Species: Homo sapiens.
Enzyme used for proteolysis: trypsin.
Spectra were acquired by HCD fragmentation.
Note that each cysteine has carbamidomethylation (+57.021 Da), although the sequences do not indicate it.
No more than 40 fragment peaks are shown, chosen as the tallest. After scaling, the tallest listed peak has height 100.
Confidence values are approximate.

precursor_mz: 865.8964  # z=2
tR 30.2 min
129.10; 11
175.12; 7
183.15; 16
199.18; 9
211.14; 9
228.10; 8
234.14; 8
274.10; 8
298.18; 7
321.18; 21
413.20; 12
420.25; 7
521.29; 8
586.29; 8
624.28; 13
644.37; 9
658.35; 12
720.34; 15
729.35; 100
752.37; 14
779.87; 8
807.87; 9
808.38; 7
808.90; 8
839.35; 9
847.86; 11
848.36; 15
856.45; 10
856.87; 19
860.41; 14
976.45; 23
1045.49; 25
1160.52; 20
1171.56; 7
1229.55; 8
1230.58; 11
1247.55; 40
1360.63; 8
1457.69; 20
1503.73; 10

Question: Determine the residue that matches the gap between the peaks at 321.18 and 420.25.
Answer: It works out to 99.07, which fits valine (V) (residue mass 99.07).

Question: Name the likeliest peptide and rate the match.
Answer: DGTPLSDGQSN(deam)HTVSSK
Confidence in the match: 98%

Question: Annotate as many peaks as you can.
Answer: 129.10 -> y1-H2O, 183.15 -> PL-CO internal, 211.14 -> PL internal, 234.14 -> y2, 274.10 -> b3, 298.18 -> PLS internal, 321.18 -> y3, 413.20 -> PLSD internal, 420.25 -> y4, 521.29 -> y5, 624.28 -> y12 2+, 658.35 -> y6, 720.34 -> y14-H2O 2+, 729.35 -> y14 2+, 779.87 -> y15 2+, 808.38 -> y16 2+, 860.41 -> y8, 1045.49 -> y10, 1160.52 -> y11, 1247.55 -> y12, 1360.63 -> y13, 1457.69 -> y14